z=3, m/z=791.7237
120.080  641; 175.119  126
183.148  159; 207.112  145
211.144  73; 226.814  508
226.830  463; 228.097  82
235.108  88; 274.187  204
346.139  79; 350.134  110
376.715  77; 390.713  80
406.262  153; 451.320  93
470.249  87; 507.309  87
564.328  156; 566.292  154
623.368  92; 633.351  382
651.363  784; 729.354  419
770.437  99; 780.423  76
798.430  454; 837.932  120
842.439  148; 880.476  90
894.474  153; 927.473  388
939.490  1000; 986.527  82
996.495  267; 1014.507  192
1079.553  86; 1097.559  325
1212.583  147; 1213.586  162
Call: [TMTpro]-TTGSFESFDGTPIYYEVR
Probability: 0.99
Modified residues: a TMTpro tag on the N-terminus
Elemental formula: C102[13C]7H158N22[15N]2O35
Theoretical neutral mass: 2372.1497 Da
Share of listed intensity explained: 80%
From protein: Hydrolase, alpha/beta fold family (pcbD, Q6MRP5)
Location: 7-24
Organism: Bdellovibrio bacteriovorus
Residues the ladder does not order: G10-T11, Y15-E16
Peak annotations: imm(F) (120.080), y1 (175.119), int(PI-CO) (183.148), int(SF-CO) (207.112), int(PI) (211.144), int(SF) (235.108), y2 (274.187), int(SFD) (350.134), b1 (406.262), y7²⁺ (470.249), b2 (507.309), b3 (564.328), y4 (566.292), a4 (623.368), b4-H2O (633.351), b4 (651.363), y5 (729.354), a5 (770.437), b5-H2O (780.423), b5 (798.430), y6 (842.439), b6 (927.473), y7 (939.490), b7-H2O (996.495), b7 (1014.507), y9-H2O (1079.553), y9 (1097.559), y10 (1212.583), y10 13C (1213.586)

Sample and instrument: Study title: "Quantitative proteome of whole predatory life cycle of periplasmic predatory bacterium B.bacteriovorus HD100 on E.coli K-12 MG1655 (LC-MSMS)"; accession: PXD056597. The material is from Bdellovibrio bacteriovorus HD100. Recorded for this sample: strain: HD100 and K-12 MG1655; material: cell pellet; genotype: wild type; medium: Ca/HEPES buffer. enzyme=trypsin. Instrument = Orbitrap Fusion Lumos.